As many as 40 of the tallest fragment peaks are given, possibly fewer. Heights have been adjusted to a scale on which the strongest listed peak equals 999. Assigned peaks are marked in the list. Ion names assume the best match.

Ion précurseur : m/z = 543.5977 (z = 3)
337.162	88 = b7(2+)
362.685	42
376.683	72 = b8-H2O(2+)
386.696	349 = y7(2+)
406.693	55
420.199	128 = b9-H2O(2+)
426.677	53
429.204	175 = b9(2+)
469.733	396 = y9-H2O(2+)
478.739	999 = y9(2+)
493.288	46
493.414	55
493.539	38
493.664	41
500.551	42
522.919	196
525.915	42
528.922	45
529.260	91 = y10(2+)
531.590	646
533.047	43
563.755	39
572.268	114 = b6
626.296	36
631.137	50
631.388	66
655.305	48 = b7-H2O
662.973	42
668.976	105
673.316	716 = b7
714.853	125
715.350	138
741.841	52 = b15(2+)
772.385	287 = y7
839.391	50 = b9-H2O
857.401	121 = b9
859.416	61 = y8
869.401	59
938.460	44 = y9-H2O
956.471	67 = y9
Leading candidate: KAEDGATPSPSNETPK
Certainty: high
Not ruled out: none found
Mods: none
Molecular formula: C67H109N19O28
Precursor mass error: +1.4 ppm
Matched intensity: 66%
Bond coverage: 5 of 15
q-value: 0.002
Protein match: Myristoylated alanine-rich C-kinase substrate (MARCKS, P29966)
Species: Homo sapiens
Neutral mass: 1627.771 Da

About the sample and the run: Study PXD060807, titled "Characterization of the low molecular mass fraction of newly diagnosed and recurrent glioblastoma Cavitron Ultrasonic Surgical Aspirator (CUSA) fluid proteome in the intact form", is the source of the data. The analysed material came from Homo sapiens. CUSA fluid centrifuged and pooled; 50 µg protein diluted in 0.1% formic acid and filtered through a 10 kDa FASP device; filtrate lyophilized and analysed undigested by nanoLC C18, Orbitrap Elite positive ESI, top-20 CID DDA. Protease: none. The instrument was LTQ Orbitrap Elite.